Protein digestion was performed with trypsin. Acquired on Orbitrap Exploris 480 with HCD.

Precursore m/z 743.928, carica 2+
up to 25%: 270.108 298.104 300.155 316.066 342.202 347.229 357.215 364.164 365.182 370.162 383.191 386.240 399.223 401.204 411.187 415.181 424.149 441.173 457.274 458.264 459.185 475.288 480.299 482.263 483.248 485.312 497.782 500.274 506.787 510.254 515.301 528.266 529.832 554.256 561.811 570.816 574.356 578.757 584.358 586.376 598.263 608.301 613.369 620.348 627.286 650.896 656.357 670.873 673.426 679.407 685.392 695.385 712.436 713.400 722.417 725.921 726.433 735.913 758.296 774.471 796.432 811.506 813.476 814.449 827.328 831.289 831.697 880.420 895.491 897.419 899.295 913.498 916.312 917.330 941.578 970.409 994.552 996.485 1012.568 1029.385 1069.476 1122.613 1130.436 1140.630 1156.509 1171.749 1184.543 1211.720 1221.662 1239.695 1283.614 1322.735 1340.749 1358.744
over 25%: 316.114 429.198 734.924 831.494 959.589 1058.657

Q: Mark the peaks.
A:
347.229	y3+
475.288	y4+
574.356	y5+
673.426	y6+
774.471	y7+
831.494	y8+
959.589	y9+
480.299	y9++
1058.657	y10+
529.832	y10++
1171.749	y11+
586.376	y11++
650.896	y12++
679.407	y13++
316.114	b3+
429.198	b4+
528.266	b5+
656.357	b6+
913.498	b9+
1012.568	b10+
506.787	b10++
1140.630	b11+
570.816	b11++
1239.695	b12+
620.348	b12++
1340.749	b13+
670.873	b13++
457.274	y4-H2O+
458.264	y4-NH3+
813.476	y8-H2O+
941.578	y9-H2O+
298.104	b3-H2O+
411.187	b4-H2O+
510.254	b5-H2O+
895.491	b9-H2O+
994.552	b10-H2O+
497.782	b10-H2O++
1122.613	b11-H2O+
561.811	b11-H2O++
1322.735	b13-H2O+
401.204	a4+
500.274	a5+
734.924	prec-H2O++
300.155	GEI internal
342.202	EIV internal
357.215	GTVV internal
386.240	VKGT internal
399.223	GEIV internal

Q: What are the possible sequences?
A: EGEIVKGTVVQVTK
Certainty: 0.99